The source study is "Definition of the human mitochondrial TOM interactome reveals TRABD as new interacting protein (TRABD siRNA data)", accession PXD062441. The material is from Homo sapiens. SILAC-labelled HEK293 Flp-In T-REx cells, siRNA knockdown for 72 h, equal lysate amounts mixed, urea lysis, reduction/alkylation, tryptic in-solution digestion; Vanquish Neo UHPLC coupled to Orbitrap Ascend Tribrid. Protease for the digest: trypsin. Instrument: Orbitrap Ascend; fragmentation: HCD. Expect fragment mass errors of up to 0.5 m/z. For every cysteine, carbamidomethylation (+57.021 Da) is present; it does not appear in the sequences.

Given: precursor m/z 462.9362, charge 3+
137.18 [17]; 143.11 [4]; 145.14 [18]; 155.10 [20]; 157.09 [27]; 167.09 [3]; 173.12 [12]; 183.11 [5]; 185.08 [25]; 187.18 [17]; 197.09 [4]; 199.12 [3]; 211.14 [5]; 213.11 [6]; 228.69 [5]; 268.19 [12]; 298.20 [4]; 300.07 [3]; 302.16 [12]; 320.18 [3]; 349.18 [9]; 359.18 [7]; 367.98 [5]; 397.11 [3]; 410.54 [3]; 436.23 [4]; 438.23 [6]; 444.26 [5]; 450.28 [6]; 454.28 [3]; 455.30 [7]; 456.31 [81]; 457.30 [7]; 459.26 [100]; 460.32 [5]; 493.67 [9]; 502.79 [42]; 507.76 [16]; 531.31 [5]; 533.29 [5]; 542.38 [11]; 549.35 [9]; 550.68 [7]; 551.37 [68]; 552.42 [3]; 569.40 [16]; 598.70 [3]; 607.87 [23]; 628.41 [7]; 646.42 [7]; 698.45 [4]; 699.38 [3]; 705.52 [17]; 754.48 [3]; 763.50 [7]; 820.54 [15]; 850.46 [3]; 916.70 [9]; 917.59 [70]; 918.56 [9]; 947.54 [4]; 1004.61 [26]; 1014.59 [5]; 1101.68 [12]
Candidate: RAGSQKLWSVVR
Estimated probability: 80%
Observed mass: 1385.787 Da
Fragment annotation:
137.18 [17] <?>; 143.11 [4] <b3²⁺>; 145.14 [18] <?>; 155.10 [20] <?>; 157.09 [27] <y1-H2O>; 167.09 [3] <?>; 173.12 [12] <?>; 183.11 [5] <?>; 185.08 [25] <?>; 187.18 [17] <?>; 197.09 [4] <?>; 199.12 [3] <?>; 211.14 [5] <b2-NH3>; 213.11 [6] <?>; 228.69 [5] <?>; 268.19 [12] <b3-NH3>; 298.20 [4] <?>; 300.07 [3] <?>; 302.16 [12] <?>; 320.18 [3] <?>; 349.18 [9] <?>; 359.18 [7] <?>; 367.98 [5] <?>; 397.11 [3] <?>; 410.54 [3] <?>; 436.23 [4] <?>; 438.23 [6] <?>; 444.26 [5] <y7²⁺>; 450.28 [6] <?>; 454.28 [3] <?>; 455.30 [7] <?>; 456.31 [81] <?>; 457.30 [7] <?>; 459.26 [100] <?>; 460.32 [5] <?>; 493.67 [9] <?>; 502.79 [42] <?>; 507.76 [16] <b9²⁺>; 531.31 [5] <?>; 533.29 [5] <?>; 542.38 [11] <?>; 549.35 [9] <?>; 550.68 [7] <?>; 551.37 [68] <y9²⁺>; 552.42 [3] <?>; 569.40 [16] <?>; 598.70 [3] <?>; 607.87 [23] <?>; 628.41 [7] <?>; 646.42 [7] <y5>; 698.45 [4] <?>; 699.38 [3] <?>; 705.52 [17] <?>; 754.48 [3] <?>; 763.50 [7] <?>; 820.54 [15] <?>; 850.46 [3] <?>; 916.70 [9] <?>; 917.59 [70] <?>; 918.56 [9] <?>; 947.54 [4] <?>; 1004.61 [26] <?>; 1014.59 [5] <b9>; 1101.68 [12] <?>